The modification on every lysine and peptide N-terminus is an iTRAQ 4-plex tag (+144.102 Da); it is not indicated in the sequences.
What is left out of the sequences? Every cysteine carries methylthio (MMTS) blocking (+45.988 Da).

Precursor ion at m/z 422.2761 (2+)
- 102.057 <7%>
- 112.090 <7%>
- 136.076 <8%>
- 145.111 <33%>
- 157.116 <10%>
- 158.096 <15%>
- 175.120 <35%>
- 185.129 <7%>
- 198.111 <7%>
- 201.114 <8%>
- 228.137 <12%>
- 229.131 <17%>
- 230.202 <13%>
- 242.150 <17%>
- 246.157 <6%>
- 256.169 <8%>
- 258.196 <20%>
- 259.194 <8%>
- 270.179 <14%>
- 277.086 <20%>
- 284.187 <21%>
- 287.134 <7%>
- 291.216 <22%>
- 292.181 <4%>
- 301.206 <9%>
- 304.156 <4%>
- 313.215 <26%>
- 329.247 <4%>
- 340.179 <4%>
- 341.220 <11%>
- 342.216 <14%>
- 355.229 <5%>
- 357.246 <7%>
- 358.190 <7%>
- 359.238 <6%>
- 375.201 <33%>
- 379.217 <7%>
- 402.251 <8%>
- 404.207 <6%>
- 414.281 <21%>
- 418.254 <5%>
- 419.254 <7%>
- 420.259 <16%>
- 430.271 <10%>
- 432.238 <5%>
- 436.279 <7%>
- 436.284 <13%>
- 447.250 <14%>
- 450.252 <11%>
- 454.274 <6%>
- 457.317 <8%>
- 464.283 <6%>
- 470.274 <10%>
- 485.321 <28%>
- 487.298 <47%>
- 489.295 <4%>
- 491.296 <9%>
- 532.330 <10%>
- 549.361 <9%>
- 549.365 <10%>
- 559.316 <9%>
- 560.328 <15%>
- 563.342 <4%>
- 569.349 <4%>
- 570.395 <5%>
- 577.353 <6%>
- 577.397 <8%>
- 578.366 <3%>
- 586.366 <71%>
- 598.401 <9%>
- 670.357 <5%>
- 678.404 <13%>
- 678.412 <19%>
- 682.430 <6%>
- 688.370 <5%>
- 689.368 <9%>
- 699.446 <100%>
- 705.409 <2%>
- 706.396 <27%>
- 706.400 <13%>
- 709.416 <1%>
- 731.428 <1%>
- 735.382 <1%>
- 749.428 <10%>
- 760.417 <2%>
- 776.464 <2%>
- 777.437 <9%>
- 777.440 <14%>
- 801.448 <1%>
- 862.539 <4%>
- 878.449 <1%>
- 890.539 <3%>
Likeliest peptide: LVGALAR
Probability: 99%
Runners-up: nothing close
Mods: only the fixed ones | Share of listed intensity explained: 33% | Order not shown by the fragments: none
Peak labels:
cleaved tag 145.111
y1 175.120
y2-NH3 229.131
a1 230.202
internal GAL 242.150
y2 246.157
b1 258.196
internal VGAL 341.220
y3-NH3 342.216
y3 359.238
b3 414.281
y4 430.271
y5-NH3 470.274
b4 485.321
y5 487.298
y6-NH3 569.349
y6 586.366
b5 598.401

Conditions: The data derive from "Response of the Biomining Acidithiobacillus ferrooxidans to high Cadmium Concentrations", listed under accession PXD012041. Sampled organism(s): Acidithiobacillus ferrooxidans ATCC 53993. Experimental condition: strain: ATCC 53993; material: cells; itraq mix: control (114), adapted to 100 mM CdSO4 (115), 60 min shock in 75 mM CdSO4 (116). Protease: trypsin. Instrument | TripleTOF 5600.